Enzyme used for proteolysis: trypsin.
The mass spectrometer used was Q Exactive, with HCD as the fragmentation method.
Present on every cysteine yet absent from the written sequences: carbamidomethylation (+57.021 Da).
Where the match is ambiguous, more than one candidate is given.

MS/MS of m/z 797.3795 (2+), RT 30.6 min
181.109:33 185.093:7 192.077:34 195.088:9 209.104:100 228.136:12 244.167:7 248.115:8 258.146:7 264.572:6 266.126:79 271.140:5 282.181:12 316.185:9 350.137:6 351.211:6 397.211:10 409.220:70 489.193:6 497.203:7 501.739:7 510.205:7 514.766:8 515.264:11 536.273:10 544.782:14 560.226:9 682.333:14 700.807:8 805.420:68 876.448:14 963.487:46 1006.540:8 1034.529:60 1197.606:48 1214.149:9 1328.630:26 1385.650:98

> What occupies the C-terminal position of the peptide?
Arginine, written R.

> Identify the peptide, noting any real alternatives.
AHGMYASAPALDFSR
Confidence: near certain, 99%

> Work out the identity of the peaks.
209.104 b2+, 1385.650 y13+, 266.126 b3+, 409.220 y3+, 805.420 y7+, 1034.529 y10+, 1197.606 y11+, 963.487 y9+, 181.109 a2+, 1328.630 y12+, 876.448 y8+, 282.181 internal PAL, 397.211 internal PALD, 560.226 b5+, 195.088 internal HG, 248.115 b3-H2O+, 489.193 internal HGMY, 350.137 internal DFS

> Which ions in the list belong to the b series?
b2, b3 and b5.

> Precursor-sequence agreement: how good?
The theoretical value, m/z 797.3776, yields a relative error of +2.4 ppm.